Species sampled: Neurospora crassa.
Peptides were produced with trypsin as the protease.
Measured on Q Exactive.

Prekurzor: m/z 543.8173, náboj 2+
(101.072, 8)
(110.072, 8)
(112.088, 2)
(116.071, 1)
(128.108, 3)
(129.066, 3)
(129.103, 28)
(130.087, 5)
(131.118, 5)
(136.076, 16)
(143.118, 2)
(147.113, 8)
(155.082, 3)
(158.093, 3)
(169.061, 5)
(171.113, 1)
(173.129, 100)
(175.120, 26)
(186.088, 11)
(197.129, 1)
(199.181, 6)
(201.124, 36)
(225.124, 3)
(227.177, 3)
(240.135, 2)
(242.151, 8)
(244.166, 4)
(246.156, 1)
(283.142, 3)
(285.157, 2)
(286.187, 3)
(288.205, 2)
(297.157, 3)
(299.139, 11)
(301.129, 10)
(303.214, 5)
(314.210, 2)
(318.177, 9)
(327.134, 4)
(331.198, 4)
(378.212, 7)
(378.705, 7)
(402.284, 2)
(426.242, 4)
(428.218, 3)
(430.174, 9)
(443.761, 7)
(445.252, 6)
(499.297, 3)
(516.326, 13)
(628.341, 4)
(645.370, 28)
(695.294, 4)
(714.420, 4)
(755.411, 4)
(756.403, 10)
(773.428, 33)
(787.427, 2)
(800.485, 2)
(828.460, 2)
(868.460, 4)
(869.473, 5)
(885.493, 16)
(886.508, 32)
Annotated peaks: 175.120 [y1 +R], 303.214 [y2 +K], 402.284 [y3 +V], 516.326 [y4 +N], 645.370 [y5 +E], 773.428 [y6 +Q], 886.508 [y7 +L], 443.761 [y7++], 201.124 [b2 +SL], 314.210 [b3 +L], 158.093 [y1-NH3], 286.187 [y2-NH3], 499.297 [y4-NH3], 628.341 [y5-NH3], 755.411 [y6-H2O], 756.403 [y6-NH3], 378.212 [y6-H2O++], 378.705 [y6-NH3++], 173.129 [a2], 199.181 [internal LL-CO], 227.177 [internal LL], 242.151 [internal LQ], 101.072 [Q immonium], 112.088 [R-NH3 immonium]
Proposed peptides:
1. SLLQENVKR (0.99)
Formula: C46H83N15O15; Theoretical neutral mass: 1085.6193 Da; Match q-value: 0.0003; From protein: nitric oxide dioxygenase (NCU10051, Q7S074)